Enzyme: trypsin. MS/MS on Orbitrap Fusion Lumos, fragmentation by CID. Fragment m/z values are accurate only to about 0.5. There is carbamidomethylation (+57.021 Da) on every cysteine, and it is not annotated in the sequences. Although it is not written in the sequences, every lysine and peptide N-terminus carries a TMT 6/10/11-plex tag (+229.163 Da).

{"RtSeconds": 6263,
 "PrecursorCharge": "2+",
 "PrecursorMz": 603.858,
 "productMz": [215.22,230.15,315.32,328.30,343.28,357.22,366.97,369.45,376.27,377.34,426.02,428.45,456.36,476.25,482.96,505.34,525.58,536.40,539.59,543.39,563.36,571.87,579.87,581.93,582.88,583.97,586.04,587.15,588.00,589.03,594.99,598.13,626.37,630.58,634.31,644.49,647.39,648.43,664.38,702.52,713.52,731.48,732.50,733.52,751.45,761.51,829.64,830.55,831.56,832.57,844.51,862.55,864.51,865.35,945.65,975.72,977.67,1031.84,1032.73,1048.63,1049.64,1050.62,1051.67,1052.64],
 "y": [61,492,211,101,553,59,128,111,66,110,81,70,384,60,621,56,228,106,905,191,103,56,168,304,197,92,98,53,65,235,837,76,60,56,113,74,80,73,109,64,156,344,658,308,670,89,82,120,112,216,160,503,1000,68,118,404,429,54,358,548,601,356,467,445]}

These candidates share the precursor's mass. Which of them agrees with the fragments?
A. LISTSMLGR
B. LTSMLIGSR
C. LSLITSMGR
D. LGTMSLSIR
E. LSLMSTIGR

Choice A, LISTSMLGR. Ion types: b and y; matched: 14 for A, 4 for B, 7 for C, 4 for D and 8 for E.

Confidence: confident, 99%
Ions assigned: y4 = 476.25, y5 = 563.36, y6 = 664.38, y7 = 751.45, y7++ = 376.27, y8 = 864.51, b1 = 343.28, b2 = 456.36, b3 = 543.39, b4 = 644.49, b5 = 731.48, b6 = 862.55, b7 = 975.72, b8 = 1032.73, y2-NH3 = 215.22, y3-NH3 = 328.30, y6-NH3 = 647.39, b4-H2O = 626.37, b5-H2O = 713.52, b6-H2O = 844.51, a1 = 315.32, a2 = 428.45, p-H2O++ = 594.99, y8 M+1 = 865.35